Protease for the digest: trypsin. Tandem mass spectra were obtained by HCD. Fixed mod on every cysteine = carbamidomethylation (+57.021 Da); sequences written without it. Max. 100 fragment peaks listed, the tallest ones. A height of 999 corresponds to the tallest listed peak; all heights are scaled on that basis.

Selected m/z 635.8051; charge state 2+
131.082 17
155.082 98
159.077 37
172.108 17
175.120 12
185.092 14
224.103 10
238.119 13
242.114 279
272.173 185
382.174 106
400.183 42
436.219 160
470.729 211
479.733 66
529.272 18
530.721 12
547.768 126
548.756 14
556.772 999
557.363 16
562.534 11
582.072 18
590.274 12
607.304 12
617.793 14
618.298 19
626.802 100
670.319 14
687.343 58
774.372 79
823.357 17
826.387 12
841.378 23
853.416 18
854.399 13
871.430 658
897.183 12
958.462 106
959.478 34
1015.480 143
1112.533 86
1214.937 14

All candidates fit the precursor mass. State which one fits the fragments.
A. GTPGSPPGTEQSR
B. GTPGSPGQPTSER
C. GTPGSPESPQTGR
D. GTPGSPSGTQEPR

It is D, GTPGSPSGTQEPR. The counts of b and y ions that match are 12 for A, 12 for B, 12 for C and 15 for D.

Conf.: confident
Ion assignments: [(131.082, "a2"), (155.082, "internal PG"), (159.077, "b2"), (175.120, "y1"), (185.092, "internal SP"), (224.103, "internal PGS-H2O"), (238.119, "b3-H2O"), (242.114, "internal PGS"), (272.173, "y2"), (382.174, "b5-H2O"), (400.183, "b5"), (436.219, "y8^2"), (470.729, "y9-H2O^2"), (479.733, "y9^2"), (529.272, "y4"), (547.768, "y11-H2O^2"), (556.772, "y11^2"), (607.304, "y12^2"), (626.802, "parent-H2O^2"), (670.319, "y6-NH3"), (687.343, "y6"), (774.372, "y7"), (853.416, "y8-H2O"), (854.399, "y8-NH3"), (871.430, "y8"), (958.462, "y9"), (1015.480, "y10"), (1112.533, "y11")]